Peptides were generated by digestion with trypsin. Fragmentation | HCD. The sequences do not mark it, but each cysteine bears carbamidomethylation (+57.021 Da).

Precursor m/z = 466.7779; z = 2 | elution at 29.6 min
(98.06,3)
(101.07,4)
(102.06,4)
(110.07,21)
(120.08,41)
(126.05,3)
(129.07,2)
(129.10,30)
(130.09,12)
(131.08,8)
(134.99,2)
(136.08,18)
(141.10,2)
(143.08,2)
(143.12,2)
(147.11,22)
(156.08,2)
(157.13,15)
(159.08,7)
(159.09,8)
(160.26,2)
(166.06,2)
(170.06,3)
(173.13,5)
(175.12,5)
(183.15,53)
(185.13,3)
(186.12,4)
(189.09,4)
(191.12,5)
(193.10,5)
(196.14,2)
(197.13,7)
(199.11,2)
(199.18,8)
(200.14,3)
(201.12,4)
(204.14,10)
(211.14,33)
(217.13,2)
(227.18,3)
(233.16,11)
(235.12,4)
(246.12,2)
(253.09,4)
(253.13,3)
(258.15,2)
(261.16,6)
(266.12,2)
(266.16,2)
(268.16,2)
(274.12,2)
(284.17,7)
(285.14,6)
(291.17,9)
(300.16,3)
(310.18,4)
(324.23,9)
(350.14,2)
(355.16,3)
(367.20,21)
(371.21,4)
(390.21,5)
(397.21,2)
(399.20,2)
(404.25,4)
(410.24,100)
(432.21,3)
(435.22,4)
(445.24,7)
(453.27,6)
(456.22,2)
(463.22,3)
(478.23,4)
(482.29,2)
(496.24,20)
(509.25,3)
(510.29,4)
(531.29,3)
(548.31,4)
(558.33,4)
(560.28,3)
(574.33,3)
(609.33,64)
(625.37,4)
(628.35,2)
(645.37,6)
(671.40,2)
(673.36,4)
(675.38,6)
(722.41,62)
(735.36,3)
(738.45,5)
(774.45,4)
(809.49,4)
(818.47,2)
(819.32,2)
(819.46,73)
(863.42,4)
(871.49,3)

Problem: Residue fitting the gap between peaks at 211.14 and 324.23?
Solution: Delta = 113.09; match: leucine or isoleucine (L/I) (residue mass 113.08).

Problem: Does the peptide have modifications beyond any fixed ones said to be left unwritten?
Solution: No.

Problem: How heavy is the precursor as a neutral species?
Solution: 931.541 Da, found by subtracting 1.00728 from the m/z and multiplying the difference by 2.

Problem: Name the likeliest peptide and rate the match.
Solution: IPLLEGYK
P(correct): 0.99

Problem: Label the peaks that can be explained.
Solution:
ion	m/z
y1	147.11
y2	310.18
y3	367.20
y4	496.24
y5	609.33
y6	722.41
y7	819.46
y7^2	410.24
b2	211.14
b3	324.23
y1-18	129.10
y1-17	130.09
y4-18	478.23
a2	183.15
int. LL-28	199.18
int. LL	227.18
int. LEG	300.16
int. EGY	350.14
int. PLLE	453.27
int. LEGY	463.22
int. PLLEG	510.29
int. PLLEGY	673.36
Imm-E	102.06
Imm-Y	136.08

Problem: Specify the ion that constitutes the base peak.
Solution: The signal at m/z 410.24 corresponds to y7^2, namely the last 7 residues (PLLEGYK), charge 2+.

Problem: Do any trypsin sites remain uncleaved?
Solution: There are none.

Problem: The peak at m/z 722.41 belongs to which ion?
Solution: The peak at m/z 722.41 belongs to y6, i.e. the last 6 residues (LLEGYK), charge 1+.

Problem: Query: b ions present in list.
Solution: b2 and b3.